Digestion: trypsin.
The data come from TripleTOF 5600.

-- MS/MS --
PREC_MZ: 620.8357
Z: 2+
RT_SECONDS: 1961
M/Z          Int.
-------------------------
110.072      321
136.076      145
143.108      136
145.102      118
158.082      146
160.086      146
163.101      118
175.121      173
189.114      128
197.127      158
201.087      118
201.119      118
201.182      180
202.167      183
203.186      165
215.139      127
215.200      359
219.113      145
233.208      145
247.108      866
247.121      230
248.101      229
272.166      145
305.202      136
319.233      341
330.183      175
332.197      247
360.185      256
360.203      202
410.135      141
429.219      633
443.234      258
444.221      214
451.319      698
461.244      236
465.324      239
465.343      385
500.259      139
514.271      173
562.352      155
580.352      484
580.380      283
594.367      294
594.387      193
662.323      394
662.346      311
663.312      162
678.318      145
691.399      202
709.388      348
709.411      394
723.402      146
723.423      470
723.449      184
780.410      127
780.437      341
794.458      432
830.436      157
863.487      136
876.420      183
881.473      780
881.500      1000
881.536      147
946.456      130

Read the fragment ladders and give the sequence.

Precursor m/z 620.8357 at 2+ works out to 1239.657 Da neutral mass.

Reading the y ions from the C-terminus, with water plus a proton (19.018) as the start:
y1 451.319: +432.301 = K(+304.21)
y2 580.352: +129.033 = E
y3 709.411: +129.059 = E
y4 780.437: +71.026 = A
y5 881.500: +101.063 = T
Final y -> MH+: 359.16 = an unassigned stretch

We read the b series from the N-terminus, starting from a proton (1.007):
b2 247.108: +246.101 = a gap, perhaps M(+15.99) + V
b3 360.185: +113.077 = L/I
b4 461.244: +101.059 = T

Putting the steps together: [246.101]LTAEEK(+304.21). This is not a full sequence. Mass does not tell L from I, so L stands for either.

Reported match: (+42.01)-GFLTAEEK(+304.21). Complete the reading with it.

246.101 Da is (+42.01)-GF, whose residues add up to 246.100.
Peptide mass: 1239.665 Da (calculated).

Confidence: confident, 99%
What each peak is:
a2	219.113
b2	247.108
a3	332.197
b3	360.185
b4-H2O	443.234
y1	451.319
b4	461.244
b5-H2O	514.271
y2-H2O	562.352
y2	580.352
y3-H2O	691.399
y3	709.411
y4	780.437
y5-H2O	863.487
y5	881.500